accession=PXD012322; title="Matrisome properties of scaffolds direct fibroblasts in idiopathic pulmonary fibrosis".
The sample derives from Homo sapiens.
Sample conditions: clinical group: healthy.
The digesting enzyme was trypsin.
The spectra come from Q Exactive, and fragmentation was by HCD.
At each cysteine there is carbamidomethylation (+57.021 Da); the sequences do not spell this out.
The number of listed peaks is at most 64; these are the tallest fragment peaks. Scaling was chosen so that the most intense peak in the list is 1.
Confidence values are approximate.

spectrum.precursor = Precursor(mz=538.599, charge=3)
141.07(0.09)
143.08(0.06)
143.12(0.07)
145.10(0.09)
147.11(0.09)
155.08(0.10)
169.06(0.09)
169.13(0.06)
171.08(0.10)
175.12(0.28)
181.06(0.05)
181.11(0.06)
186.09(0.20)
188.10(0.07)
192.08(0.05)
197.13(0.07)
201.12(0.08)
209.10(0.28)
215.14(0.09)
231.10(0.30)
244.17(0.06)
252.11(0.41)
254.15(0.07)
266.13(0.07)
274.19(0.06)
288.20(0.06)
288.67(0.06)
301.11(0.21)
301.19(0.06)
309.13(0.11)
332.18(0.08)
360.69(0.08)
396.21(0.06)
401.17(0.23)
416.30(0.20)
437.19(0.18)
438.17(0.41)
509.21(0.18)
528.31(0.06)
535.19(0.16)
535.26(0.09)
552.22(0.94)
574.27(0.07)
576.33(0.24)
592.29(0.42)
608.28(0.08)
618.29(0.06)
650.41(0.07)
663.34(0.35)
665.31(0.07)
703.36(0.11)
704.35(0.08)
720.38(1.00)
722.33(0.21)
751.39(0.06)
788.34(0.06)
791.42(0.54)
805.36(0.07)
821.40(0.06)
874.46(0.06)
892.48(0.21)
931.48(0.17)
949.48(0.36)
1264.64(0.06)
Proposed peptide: [Carbamyl]-AHGQDLGTAGSCLRK (medium, 75%); or other (very low, 25%)
Measured neutral mass: 1612.775 Da
Annotation: y1 = 147.11 | int GQ = 186.09 | b2 = 252.11 | y4 2+ = 288.67 | int GQD = 301.11 | b3 = 309.13 | y5 2+ = 332.18 | y6 2+ = 360.69 | y7 2+ = 396.21 | y3 = 416.30 | b4 = 437.19 | int HGQD = 438.17 | b5-NH3 = 535.19 | b5 = 552.22 | y4 = 576.33 | y6-NH3 = 703.36 | y6 = 720.38 | b7 = 722.33 | y7 = 791.42 | b8-H2O = 805.36 | y8-H2O = 874.46 | y9-H2O = 931.48 | y9 = 949.48